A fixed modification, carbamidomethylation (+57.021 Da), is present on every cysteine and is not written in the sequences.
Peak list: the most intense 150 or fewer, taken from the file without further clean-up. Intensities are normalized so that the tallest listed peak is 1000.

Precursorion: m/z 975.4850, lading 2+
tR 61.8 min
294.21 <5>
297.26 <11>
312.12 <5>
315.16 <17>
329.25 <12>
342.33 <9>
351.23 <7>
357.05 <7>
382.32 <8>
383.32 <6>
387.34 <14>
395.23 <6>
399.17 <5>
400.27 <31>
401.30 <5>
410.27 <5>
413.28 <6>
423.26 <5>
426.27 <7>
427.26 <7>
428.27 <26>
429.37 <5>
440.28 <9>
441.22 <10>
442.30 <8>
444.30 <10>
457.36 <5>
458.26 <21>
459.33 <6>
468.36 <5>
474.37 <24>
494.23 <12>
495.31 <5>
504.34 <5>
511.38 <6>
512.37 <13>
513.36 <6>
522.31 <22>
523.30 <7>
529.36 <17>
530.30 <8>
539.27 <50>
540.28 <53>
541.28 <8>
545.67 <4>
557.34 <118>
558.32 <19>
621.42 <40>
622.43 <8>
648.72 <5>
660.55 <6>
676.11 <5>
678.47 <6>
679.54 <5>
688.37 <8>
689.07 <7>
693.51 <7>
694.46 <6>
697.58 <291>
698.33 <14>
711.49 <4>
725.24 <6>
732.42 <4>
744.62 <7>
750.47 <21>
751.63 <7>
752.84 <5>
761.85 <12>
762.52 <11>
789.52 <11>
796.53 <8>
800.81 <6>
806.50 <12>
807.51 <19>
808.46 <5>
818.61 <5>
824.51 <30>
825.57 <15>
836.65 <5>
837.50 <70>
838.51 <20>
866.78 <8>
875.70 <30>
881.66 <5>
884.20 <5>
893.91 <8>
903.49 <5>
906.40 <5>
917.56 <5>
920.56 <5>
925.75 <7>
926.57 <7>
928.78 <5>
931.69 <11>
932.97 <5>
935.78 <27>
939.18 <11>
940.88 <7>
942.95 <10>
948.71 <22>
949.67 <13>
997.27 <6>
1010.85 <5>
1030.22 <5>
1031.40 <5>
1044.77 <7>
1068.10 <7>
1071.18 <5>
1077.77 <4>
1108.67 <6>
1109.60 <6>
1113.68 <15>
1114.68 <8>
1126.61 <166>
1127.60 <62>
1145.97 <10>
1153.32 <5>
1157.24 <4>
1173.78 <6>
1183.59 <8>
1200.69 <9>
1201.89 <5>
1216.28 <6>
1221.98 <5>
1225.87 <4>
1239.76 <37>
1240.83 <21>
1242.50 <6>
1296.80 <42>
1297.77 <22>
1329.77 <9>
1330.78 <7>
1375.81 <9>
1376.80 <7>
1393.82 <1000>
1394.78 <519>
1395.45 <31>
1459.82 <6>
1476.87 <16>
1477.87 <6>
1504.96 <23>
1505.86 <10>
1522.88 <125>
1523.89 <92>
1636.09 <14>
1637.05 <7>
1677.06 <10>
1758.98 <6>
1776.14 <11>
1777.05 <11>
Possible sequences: unassigned
Precursor neutral mass: 1948.955 Da

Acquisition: The protease here was trypsin. Fragment tolerance: 0.5 m/z.